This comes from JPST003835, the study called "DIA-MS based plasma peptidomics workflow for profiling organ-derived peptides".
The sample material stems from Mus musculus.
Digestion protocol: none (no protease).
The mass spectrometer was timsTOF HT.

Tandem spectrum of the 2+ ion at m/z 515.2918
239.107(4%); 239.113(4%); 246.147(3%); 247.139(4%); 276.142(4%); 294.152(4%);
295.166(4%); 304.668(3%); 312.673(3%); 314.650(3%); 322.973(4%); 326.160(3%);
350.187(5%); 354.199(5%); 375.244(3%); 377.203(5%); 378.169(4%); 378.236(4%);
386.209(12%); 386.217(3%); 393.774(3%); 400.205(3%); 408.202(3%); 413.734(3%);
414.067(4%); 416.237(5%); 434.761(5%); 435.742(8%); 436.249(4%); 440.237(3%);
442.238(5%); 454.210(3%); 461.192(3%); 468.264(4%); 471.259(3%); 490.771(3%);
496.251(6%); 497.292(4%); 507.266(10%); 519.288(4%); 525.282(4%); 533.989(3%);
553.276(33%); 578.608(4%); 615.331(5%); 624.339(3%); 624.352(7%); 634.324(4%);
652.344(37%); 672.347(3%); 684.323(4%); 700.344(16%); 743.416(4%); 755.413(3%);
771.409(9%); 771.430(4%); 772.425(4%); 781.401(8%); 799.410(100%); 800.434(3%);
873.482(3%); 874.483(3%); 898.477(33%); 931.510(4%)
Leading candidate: VGTTHGVFVL, very strong, 99%
Molecular formula: C48H76N12O13 | Precursor error: +3.5 ppm | Share of listed intensity explained: 51% | Backbone bonds with an ion: 7 of 9 | Protein match: Fucose-1-phosphate guanylyltransferase (Fpgt, G5E8F4) | Organism: Mus musculus | Neutral mass: 1028.569 Da | Stretches of unproven order: V1-G2, T4-H5
Labelled peaks:
378.236  y3
772.425  y7
873.482  y8
496.251  b5
553.276  b6
652.344  b7
799.410  b8
400.205  b8++
898.477  b9
634.324  b7-H2O
781.401  b8-H2O
525.282  a6
239.113  int(TH)